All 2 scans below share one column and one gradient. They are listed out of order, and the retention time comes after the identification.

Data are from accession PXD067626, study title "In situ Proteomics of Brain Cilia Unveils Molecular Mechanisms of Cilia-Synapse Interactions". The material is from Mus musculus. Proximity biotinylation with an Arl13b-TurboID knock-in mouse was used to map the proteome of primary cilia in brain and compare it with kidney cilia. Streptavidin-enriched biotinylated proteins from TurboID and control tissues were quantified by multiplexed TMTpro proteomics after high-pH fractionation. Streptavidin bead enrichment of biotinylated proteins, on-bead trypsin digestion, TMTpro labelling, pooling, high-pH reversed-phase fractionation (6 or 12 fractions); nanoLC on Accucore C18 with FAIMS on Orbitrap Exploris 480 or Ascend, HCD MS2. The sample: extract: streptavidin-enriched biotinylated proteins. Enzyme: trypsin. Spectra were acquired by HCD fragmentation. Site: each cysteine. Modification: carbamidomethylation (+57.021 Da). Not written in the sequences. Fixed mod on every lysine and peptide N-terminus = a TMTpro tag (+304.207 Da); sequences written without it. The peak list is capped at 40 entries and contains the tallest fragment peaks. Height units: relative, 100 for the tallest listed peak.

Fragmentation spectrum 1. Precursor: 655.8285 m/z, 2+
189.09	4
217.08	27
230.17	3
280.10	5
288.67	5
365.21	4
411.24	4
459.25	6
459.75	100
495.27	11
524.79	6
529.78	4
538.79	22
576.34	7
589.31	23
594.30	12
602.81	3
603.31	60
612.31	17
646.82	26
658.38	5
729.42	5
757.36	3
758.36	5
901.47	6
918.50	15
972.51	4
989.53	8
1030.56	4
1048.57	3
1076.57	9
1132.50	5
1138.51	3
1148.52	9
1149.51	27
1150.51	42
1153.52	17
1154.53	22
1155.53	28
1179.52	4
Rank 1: RDVAGDASES
Posterior probability: 0.98
Annotation:
217.08,y2-H2O+
459.75,b6++
495.27,b7++
529.78,b8-H2O++
538.79,b8++
576.34,b2+
594.30,b9-H2O++
603.31,b9++
646.82,prec-H2O++
658.38,b3-NH3+
729.42,b4-NH3+
901.47,b6-NH3+
918.50,b6+
972.51,b7-NH3+
989.53,b7+
1048.57,a8+
1076.57,b8+
Eluted at 16.0 min

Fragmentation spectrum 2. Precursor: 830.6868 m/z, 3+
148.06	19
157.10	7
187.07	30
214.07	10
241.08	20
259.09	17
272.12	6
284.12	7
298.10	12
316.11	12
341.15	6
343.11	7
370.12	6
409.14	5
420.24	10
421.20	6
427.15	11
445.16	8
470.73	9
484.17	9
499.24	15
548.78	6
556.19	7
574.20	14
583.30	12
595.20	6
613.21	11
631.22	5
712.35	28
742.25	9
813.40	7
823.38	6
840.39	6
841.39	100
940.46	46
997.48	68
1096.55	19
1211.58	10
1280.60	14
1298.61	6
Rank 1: DYEEVGVDSVEGEGEEEGEE
Posterior probability: 0.99
Annotation:
148.06,y1+
157.10,int. VG
187.07,int. EG
259.09,y2-H2O+
272.12,int. GVD
316.11,y3-H2O+
420.24,b1+
445.16,y4-H2O+
574.20,y5-H2O+
583.30,b2+
712.35,b3+
813.40,a4+
823.38,b4-H2O+
841.39,b4+
940.46,b5+
997.48,b6+
1096.55,b7+
1211.58,b8+
1280.60,b9-H2O+
1298.61,b9+
Eluted at 46.5 min